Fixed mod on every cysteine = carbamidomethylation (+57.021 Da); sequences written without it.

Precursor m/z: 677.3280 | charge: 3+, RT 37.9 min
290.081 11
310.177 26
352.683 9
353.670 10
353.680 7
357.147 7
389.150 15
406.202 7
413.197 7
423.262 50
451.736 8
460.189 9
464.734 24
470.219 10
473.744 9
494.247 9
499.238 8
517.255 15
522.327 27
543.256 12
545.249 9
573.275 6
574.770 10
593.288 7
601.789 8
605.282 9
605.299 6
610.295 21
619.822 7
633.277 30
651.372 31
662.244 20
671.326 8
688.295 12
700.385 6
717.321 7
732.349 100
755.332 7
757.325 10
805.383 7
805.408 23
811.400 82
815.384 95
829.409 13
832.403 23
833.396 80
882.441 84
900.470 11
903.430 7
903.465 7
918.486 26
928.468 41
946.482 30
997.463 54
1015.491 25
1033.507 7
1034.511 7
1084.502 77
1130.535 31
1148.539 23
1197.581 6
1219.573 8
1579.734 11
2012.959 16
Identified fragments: y2+ at 310.177, y3+ at 423.262, y4+ at 522.327, y5+ at 651.372, y6+ at 811.400, y6++ at 406.202, y7+ at 882.441, y8+ at 997.463, y8++ at 499.238, y9+ at 1084.502, y10+ at 1197.581, b4+ at 413.197, b5+ at 470.219, b6+ at 633.277, b7+ at 732.349, b8+ at 833.396, b9+ at 946.482, b9++ at 473.744, b10+ at 1033.507, b10++ at 517.255, b11+ at 1148.539, b11++ at 574.770, b12+ at 1219.573, b12++ at 610.295, b8-H2O+ at 815.384, b9-H2O+ at 928.468, b9-H2O++ at 464.734, b10-H2O+ at 1015.491, b11-H2O+ at 1130.535, a6+ at 605.282, a9+ at 918.486, parent-H2O+++ at 671.326, int CE at 290.081, int CEV at 389.150, int ACEV at 460.189, b10+ isotope at 1034.511
Sequences that fit: {"GFAHGYVTLSDACEVLYK": "99%"}
Modifications: only the fixed ones
Formula: C92H136N22O28S
Monoisotopic mass: 2028.9615 Da
Explained intensity: 79%
Cleavages seen: 13 of 17
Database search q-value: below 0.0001
From protein: dTDP-4-dehydrorhamnose 3,5-epimerase (CCNA_03748, A0A0H3CD10)
Location: 116-133
Taxon: Caulobacter vibrioides

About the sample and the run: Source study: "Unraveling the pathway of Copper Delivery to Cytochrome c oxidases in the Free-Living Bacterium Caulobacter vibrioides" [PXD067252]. The sample originates from Caulobacter vibrioides NA1000. Peptides were generated by digestion with trypsin. Spectra from timsTOF Pro.